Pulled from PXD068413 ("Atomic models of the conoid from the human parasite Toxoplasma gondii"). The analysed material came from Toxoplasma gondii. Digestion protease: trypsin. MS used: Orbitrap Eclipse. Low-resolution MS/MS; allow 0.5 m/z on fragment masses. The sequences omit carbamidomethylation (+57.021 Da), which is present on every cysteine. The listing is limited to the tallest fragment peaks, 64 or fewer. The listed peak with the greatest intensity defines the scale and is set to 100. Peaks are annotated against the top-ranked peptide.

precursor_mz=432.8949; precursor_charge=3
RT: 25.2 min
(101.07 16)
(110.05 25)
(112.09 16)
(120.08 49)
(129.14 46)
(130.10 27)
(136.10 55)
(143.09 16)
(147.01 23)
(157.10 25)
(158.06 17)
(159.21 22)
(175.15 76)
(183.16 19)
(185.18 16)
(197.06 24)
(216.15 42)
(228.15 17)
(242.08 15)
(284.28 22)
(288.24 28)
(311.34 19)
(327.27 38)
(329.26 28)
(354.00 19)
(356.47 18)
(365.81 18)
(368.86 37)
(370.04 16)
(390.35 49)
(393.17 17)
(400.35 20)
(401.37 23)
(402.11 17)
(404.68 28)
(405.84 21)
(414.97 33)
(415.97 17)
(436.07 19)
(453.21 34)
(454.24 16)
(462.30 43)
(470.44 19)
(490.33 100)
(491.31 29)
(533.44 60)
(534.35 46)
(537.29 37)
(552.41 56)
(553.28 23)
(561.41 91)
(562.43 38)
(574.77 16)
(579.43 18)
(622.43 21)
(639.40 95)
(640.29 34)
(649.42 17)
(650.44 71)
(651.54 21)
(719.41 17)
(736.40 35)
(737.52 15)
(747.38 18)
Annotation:
175.15	y1+
453.21	y3+
552.41	y4+
639.40	y5+
736.40	y6+
368.86	y6++
228.15	b2+
327.27	b3+
490.33	b4+
561.41	b5+
719.41	y6-NH3+
129.14	a1+
136.10	imm Y
491.31	b4+ isotope
553.28	y4+ isotope
562.43	b5+ isotope
640.29	y5+ isotope
737.52	y6+ isotope
Assignment: RAVYAPSVYDR 0.99
Share of listed intensity explained: 42% | Cleavages seen: 8 of 10 | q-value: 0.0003 | From protein: Uncharacterized protein (TGME49_227920, A0A125YWV1) | Neutral mass: 1295.663 Da | Residues whose order the peaks leave open: R1-A2, Y9-D10